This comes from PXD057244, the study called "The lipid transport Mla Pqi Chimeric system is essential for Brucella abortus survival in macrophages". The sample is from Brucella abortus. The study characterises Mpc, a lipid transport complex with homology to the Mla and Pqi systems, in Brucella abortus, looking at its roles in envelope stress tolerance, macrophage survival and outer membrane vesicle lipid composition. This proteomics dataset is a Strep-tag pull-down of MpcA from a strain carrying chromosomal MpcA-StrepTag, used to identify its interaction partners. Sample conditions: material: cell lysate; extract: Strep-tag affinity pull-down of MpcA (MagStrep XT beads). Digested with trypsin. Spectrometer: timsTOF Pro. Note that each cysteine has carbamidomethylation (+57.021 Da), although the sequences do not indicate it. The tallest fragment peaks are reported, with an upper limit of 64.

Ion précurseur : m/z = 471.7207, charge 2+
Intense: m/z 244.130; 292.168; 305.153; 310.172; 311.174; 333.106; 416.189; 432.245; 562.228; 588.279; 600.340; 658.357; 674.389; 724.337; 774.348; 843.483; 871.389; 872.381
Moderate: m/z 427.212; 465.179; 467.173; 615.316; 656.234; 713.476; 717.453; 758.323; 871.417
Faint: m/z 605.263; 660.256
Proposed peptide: APWDYYK
How sure: 95%
Molecular formula: C47H59N9O12 | Share of listed intensity explained: 22% | Precursor neutral mass: 941.427 Da
Peak identities:
* 292.17 = y2-H2O
* 310.17 = y2
* 774.35 = y5
* 871.39 = y6